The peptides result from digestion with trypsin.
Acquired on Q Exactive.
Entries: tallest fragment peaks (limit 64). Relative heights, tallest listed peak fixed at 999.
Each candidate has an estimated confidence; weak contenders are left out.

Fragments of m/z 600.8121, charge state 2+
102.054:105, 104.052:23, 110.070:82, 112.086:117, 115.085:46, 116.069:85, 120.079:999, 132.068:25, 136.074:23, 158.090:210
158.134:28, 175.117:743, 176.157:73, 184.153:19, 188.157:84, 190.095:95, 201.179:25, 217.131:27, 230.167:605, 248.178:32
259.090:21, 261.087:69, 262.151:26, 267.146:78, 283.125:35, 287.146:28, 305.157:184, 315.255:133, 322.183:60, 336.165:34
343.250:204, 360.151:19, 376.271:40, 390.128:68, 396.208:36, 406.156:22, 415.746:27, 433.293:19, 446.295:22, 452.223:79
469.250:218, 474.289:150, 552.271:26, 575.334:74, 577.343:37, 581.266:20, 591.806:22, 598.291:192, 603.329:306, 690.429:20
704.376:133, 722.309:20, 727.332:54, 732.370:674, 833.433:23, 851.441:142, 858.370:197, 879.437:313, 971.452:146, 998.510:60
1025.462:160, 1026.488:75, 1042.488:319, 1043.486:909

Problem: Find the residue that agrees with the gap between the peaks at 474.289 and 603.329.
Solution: The separation is 129.040, consistent with glutamate (E) at residue mass 129.043.

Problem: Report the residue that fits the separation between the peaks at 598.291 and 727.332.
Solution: The spacing of 129.041 matches glutamate (E), whose residue mass is 129.043.

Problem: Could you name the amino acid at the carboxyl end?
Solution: Arginine, symbol R.

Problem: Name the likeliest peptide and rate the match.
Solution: [TMT6plex]-LMEEFFR
Estimated probability: 99%

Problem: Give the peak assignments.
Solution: 175.117: y_1, 322.183: y_2, 469.250: y_3, 598.291: y_4, 727.332: y_5, 858.370: y_6, 343.250: b_1, 474.289: b_2, 603.329: b_3, 732.370: b_4, 879.437: b_5, 158.090: y_1-NH3, 305.157: y_2-NH3, 452.223: y_3-NH3, 581.266: y_4-NH3, 315.255: a_1, 446.295: a_2, 575.334: a_3, 704.376: a_4, 851.441: a_5, 591.806: prec-H2O++, 259.090: internal-EE, 261.087: internal-ME, 390.128: internal-MEE, 406.156: internal-EEF, 102.054: E immonium, 104.052: M immonium, 112.086: R-NH3 immonium, 120.079: F immonium, 230.167: intact tag

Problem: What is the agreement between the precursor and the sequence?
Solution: Against the calculated m/z of 600.8179, the error is -9.6 ppm.

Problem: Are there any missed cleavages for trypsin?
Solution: No site was missed.

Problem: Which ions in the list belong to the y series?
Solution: y1, y2, y3, y4, y5 and y6.

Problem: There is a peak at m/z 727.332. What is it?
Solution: The ion y_5 accounts for m/z 727.332: the last 5 residues (EEFFR), charge 1+.